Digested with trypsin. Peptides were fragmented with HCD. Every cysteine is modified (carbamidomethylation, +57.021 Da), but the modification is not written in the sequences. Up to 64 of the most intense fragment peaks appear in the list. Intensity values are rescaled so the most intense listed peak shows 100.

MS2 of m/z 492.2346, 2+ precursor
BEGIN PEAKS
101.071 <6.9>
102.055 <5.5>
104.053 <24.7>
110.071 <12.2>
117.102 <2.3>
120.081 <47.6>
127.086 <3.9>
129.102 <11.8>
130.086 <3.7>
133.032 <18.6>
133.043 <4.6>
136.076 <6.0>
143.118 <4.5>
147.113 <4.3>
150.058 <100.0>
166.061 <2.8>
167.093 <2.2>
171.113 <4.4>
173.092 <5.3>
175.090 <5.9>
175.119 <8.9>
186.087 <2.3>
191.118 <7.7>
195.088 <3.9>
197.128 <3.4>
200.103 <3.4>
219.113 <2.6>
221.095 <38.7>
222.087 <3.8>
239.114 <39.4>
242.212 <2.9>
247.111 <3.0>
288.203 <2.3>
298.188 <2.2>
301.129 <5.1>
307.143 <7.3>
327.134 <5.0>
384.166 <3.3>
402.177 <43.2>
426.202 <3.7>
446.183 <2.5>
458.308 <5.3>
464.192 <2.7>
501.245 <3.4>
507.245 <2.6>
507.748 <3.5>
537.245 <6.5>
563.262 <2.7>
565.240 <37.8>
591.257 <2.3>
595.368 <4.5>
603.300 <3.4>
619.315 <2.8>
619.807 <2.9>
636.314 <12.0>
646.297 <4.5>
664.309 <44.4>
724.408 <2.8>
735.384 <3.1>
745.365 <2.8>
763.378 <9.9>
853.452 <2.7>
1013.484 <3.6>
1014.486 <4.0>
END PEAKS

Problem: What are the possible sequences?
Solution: THYYVVAM
Conf.: 99%
Close rivals: none close

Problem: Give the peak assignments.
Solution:
y1: 150.058
y2: 221.095
y6: 745.365
b2: 239.114
b3: 402.177
b4: 565.240
b5: 664.309
b6: 763.378
b3-H2O: 384.166
b5-H2O: 646.297
a4: 537.245
a5: 636.314
a6: 735.384
VA-CO internal: 143.118
VA internal: 171.113
HY internal: 301.129
YY internal: 327.134
YYV internal: 426.202
HYY internal: 464.192
HYYV internal: 563.262
immonium M: 104.053
immonium H: 110.071
immonium Y: 136.076